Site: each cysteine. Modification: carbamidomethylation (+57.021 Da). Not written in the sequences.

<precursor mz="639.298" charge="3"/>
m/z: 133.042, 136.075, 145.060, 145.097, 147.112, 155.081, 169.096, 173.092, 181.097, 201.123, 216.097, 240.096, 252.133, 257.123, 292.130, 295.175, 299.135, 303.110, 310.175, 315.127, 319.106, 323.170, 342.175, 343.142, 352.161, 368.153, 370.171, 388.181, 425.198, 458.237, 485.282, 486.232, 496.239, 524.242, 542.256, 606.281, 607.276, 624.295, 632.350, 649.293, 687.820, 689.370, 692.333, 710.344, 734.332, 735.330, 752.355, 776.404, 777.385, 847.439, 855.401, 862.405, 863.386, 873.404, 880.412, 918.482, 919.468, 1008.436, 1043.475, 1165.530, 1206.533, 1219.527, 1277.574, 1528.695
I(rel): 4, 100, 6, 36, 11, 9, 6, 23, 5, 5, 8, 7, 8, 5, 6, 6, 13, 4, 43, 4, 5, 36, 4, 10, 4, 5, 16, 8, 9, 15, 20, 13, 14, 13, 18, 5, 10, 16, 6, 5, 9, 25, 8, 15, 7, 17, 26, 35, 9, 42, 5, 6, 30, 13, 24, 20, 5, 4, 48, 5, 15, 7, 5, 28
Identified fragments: Y immonium 136.08; y8 1043.48; y2 310.18; a2 145.10; int APGP 323.17; y7-NH3 863.39; y13 1528.70; y6 752.36; y7 880.41; b2 173.09; b7 542.26; y6-NH3 735.33; y5 624.30; b5-H2O 370.17; y9 1206.53; b9 710.34; y4 496.24; b7-H2O 524.24; int PGPAY 486.23; b4-H2O 299.14; b10 873.40; y1 147.11; y5-NH3 607.28; b2-H2O 155.08; y3 425.20; y11++ 687.82; int PGP 252.13; b5 388.18; int ASG 216.10; b9-H2O 692.33; int YQ 292.13; int AP 169.10; y7-H2O 862.41; int SG 145.06; int QQ 257.12; b10-H2O 855.40; y5-H2O 606.28; int PGPAYY 649.29; y10 1277.57; int QAD 315.13
Sequences that fit:
1) TASGAPGPAYYQQQADYK (prob. 99%)
Monoisotopic mass: 1914.8748 Da
Explained intensity: 73%
Bonds covered: 13 of 17

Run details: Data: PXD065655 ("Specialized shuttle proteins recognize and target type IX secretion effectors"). Biological source: Flavobacterium johnsoniae. The sample was digested using trypsin. MS/MS acquired on Q Exactive Plus. These are deconvoluted peaks, so an ion of higher charge, the precursor included, can appear at its 1+ m/z.